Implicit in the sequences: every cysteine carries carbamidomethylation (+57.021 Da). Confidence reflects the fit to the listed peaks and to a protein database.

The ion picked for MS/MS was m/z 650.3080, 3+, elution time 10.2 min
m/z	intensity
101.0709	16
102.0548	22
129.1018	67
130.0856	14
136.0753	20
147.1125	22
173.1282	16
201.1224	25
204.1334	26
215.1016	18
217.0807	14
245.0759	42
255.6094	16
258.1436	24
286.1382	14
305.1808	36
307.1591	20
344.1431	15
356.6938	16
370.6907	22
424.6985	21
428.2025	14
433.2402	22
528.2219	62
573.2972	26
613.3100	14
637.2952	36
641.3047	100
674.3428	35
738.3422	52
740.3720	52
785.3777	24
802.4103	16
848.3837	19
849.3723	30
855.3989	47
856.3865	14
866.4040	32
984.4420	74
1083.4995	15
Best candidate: HGVSM(ox)IVDEVQTGM(ox)GATGK (high, 99%)
Modifications: oxidation on M5 and oxidation on M14
Calculated mass: 1947.9030 Da
Share of listed intensity explained: 83%
Backbone bonds with an ion: 12 of 18
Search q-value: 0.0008
From protein: 4-aminobutyrate aminotransferase (gabT, Q55FI1)
Observed mass: 1947.902 Da
Residues whose order the peaks leave open: H1-M5, G13-M14, G15-A16
Identified fragments: 101.07: Q immonium, 102.05: E immonium, 129.10: y1-H2O, 130.09: y1-NH3, 147.11: y1, 204.13: y2, 215.10: internal VD, 217.08: internal DE-CO, 245.08: internal DE, 255.61: b5-H2O++, 305.18: y3, 344.14: internal VDE, 370.69: b7++, 424.70: y9-H2O++, 428.20: b8++, 433.24: y5, 528.22: b5, 573.30: y7-CH4SO, 613.31: a6, 637.30: y7, 641.30: b6, 674.34: y8-CH4SO, 738.34: y8, 740.37: b7, 848.38: y9-H2O, 849.37: y9-NH3, 855.40: b8, 866.40: y9, 984.44: b9

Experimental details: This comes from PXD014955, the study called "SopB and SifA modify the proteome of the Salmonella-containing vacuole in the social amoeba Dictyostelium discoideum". Species in the dataset: Dictyostelium discoideum and Salmonella enterica subsp. enterica serovar Typhimurium str. 14028S. Conditions of this sample: fraction: gel slice 5. Digestion enzyme: trypsin. These are HCD spectra acquired on Q Exactive.